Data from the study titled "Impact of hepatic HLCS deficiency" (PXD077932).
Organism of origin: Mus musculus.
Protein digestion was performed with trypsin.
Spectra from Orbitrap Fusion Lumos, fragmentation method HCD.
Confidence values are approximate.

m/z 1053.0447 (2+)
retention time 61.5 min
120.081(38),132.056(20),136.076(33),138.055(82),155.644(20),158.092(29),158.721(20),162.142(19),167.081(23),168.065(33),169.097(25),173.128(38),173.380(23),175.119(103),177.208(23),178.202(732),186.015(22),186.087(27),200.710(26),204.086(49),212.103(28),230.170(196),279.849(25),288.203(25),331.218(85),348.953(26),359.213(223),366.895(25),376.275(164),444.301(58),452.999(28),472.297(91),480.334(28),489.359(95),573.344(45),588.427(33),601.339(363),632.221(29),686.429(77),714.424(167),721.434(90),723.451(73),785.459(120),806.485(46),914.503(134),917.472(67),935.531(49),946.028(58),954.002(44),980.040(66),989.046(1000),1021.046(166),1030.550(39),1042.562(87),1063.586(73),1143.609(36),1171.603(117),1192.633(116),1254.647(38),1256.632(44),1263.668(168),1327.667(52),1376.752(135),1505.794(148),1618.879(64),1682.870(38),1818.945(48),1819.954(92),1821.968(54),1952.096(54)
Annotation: y1 at 175.12, y2 at 288.20, b1 at 359.21, b2 at 472.30, b3 at 601.34, b4 at 714.42, b5 at 785.46, b6 at 914.50, b7 at 1042.56, b8 at 1171.60, y1-NH3 at 158.09, y7-CH4SO at 723.45, y11-CH4SO at 1256.63, y12-CH4SO at 1327.67, y15-CH4SO at 1682.87, b9-CH4SO at 1254.65, a1 at 331.22, a2 at 444.30, a3 at 573.34, a4 at 686.43, a8 at 1143.61, p-CH4SO^2 at 1021.05, whole tag at 230.17
Best match: [TMT6plex]-EIEIAEQEM[Oxidation]PALM[Oxidation]ALR (near certain, 99%)
Modifications: a TMT 6/10/11-plex tag on the N-terminus, oxidation on M9 and oxidation on M13
Molecular formula: C87[13C]4H154N21[15N]O30S2
Protein match: Putative adenosylhomocysteinase 3 (Ahcyl2, Q68FL4)
Protein positions: 202-217
Protein's organism: Mus musculus
Neutral mass: 2104.075 Da
Stretches of unproven order: M9-A14